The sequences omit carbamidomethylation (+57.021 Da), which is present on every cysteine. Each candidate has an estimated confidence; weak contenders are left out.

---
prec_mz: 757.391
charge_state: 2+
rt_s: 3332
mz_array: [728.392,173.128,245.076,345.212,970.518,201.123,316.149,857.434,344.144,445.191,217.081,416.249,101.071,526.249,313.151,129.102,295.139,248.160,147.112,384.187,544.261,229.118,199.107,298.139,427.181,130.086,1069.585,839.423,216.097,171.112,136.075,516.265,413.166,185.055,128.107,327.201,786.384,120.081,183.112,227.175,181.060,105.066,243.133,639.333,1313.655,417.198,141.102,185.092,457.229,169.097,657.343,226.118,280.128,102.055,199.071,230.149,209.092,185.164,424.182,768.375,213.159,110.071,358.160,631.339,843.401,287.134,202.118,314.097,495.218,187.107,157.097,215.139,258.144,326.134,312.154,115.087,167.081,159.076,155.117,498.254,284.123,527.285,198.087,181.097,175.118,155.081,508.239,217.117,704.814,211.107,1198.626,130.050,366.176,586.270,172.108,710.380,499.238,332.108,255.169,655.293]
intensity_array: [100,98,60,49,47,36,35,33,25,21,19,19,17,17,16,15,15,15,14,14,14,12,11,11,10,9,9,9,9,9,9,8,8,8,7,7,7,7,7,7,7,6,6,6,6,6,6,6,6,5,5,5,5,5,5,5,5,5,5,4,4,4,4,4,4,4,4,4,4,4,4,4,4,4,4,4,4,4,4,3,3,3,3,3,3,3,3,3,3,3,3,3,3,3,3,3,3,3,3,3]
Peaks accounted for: 728.39 -> y7, 173.13 -> a2, 245.08 -> int(DE), 345.21 -> y3, 970.52 -> y9, 201.12 -> b2, 316.15 -> b3, 857.43 -> y8, 344.14 -> int(DEV), 445.19 -> b4, 217.08 -> int(DE-CO), 416.25 -> y4, 101.07 -> imm(Q), 526.25 -> b5-H2O, 313.15 -> int(PSQ), 129.10 -> y1-H2O, 295.14 -> int(PSQ-H2O), 248.16 -> y2, 147.11 -> y1, 384.19 -> int(PSQA), 544.26 -> b5, 229.12 -> int(ID), 199.11 -> int(PT), 298.14 -> b3-H2O, 427.18 -> b4-H2O, 130.09 -> y1-NH3, 1069.59 -> y10, 839.42 -> y8-H2O, 216.10 -> int(SQ), 171.11 -> int(PT-CO), 516.27 -> a5, 327.20 -> y3-H2O, 786.38 -> b7, 183.11 -> b2-H2O, 243.13 -> int(LE), 639.33 -> b6-H2O, 1313.66 -> y12, 417.20 -> a4, 141.10 -> int(AP-CO), 185.09 -> int(PS), 457.23 -> int(IDEV), 169.10 -> int(AP), 657.34 -> b6, 102.06 -> imm(E), 230.15 -> y2-H2O, 185.16 -> int(VL-CO), 768.38 -> b7-H2O, 213.16 -> int(VL), 358.16 -> int(IDE), 631.34 -> y6, 287.13 -> int(SQA), 157.10 -> int(PS-CO), 215.14 -> int(LE-CO), 326.13 -> int(DEV-H2O), 167.08 -> int(PS-H2O), 527.29 -> y5-NH3, 198.09 -> int(SQ-H2O), 181.10 -> int(PT-H2O), 1198.63 -> y11, 710.38 -> y7-H2O
Match: SIDEVLEPSQAPTK
Confidence: 0.99
Mods: none
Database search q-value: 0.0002
Residues whose order the peaks leave open: S1-I2, S9-Q10

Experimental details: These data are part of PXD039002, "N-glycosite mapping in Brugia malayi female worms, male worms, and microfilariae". The sample is from Brugia malayi. Experimental condition: material: microfilariae; time: microfilariae; treatment: PNGase F deglycosylation in 18O water; extract: total tryptic peptides (no enrichment). The protein sample was treated with trypsin for digestion. Instrument = Q Exactive; fragmentation = HCD.